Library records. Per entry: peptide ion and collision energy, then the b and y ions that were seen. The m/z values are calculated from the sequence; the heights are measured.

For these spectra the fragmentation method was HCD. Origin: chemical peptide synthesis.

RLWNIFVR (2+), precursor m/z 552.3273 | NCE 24
175.119 ... 813 [y1]
415.737 ... 57 [b6^2]
570.315 ... 93 [b4]
683.399 ... 258 [b5]
830.467 ... 341 [b6]
834.462 ... 106 [y6]
929.536 ... 999 [b7]
947.546 ... 343 [y7]

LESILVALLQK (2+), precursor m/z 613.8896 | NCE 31
147.113 ... 250 [y1]
243.134 ... 862 [b2]
275.171 ... 169 [y2]
330.166 ... 458 [b3]
388.255 ... 206 [y3]
443.250 ... 234 [b4]
501.340 ... 267 [y4]
572.377 ... 479 [y5]
671.445 ... 690 [y6]
784.529 ... 862 [y7]
897.613 ... 183 [y8]
984.645 ... 999 [y9]
1113.688 ... 121 [y10]

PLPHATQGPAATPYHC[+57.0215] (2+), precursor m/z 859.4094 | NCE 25
211.144 ... 19 [b2]
316.107 ... 33 [y2]
516.293 ... 29 [b5]
576.224 ... 145 [y4]
677.271 ... 55 [y5]
748.308 ... 20 [y6]
754.341 ... 999 [y14^2]
770.389 ... 137 [b15^2]
802.421 ... 27 [b8]
916.398 ... 23 [y8]
973.420 ... 52 [y9]
1041.548 ... 26 [b11]
1101.478 ... 22 [y10]
1142.595 ... 64 [b12]
1202.526 ... 69 [y11]
1273.563 ... 23 [y12]

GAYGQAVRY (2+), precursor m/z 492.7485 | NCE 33
129.066 ... 57 [b2]
182.081 ... 66 [y1]
292.129 ... 43 [b3]
318.677 ... 13 [y5^2]
338.182 ... 167 [y2]
349.151 ... 83 [b4]
402.212 ... 4 [b8^2]
428.719 ... 28 [y7^2]
437.251 ... 132 [y3]
477.209 ... 3 [b5]
508.288 ... 382 [y4]
548.246 ... 6 [b6]
636.346 ... 257 [y5]
647.315 ... 3 [b7]
693.368 ... 999 [y6]
803.416 ... 15 [b8]
856.431 ... 220 [y7]